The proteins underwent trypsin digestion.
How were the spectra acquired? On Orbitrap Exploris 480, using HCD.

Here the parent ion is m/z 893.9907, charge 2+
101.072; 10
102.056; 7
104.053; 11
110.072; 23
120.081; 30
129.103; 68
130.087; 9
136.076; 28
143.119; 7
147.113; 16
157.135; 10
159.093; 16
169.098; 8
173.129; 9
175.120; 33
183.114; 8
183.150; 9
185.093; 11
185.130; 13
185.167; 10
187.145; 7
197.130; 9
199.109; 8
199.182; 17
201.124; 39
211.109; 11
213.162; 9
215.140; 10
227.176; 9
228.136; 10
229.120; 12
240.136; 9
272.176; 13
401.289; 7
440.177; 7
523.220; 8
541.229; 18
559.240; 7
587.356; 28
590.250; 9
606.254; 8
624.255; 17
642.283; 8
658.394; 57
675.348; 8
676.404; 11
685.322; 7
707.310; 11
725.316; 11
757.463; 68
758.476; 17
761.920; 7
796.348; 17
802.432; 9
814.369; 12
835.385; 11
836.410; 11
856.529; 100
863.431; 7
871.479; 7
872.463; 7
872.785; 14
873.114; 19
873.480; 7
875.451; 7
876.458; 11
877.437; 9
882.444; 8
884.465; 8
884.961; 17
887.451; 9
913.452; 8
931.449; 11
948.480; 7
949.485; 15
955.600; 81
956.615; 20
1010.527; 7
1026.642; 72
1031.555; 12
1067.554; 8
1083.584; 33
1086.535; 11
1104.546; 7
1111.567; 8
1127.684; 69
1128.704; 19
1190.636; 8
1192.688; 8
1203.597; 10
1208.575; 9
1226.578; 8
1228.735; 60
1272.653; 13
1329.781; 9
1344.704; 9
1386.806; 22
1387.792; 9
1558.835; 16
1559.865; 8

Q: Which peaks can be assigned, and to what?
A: y1 +R (175.12) | y3 +LL (401.29) | y5 +GE (587.36) | y6 +A (658.39) | y7 +V (757.46) | y8 +V (856.53) | y9 +V (955.60) | y10 +A (1026.64) | y11 +T (1127.68) | y12 +T (1228.74) | y13 +T (1329.78) | y14 +G (1386.81) | b2 +EV (229.12) | b6 (559.24) | b10 (931.45) | b2-18 (211.11) | b5-18 (440.18) | b6-18 (541.23) | b7-18 (642.28) | b9-18 (814.37) | b12-18 (1111.57) | a1 (102.06) | a2 (201.12) | LL-28 internal (199.18) | LL internal (227.18) | VAG internal (228.14)

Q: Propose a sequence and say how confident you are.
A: EVGDGTTTAVVVAGELLR [0.99]

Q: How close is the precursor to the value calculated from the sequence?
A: The m/z calculates to 893.9809, so the error is +11.0 ppm.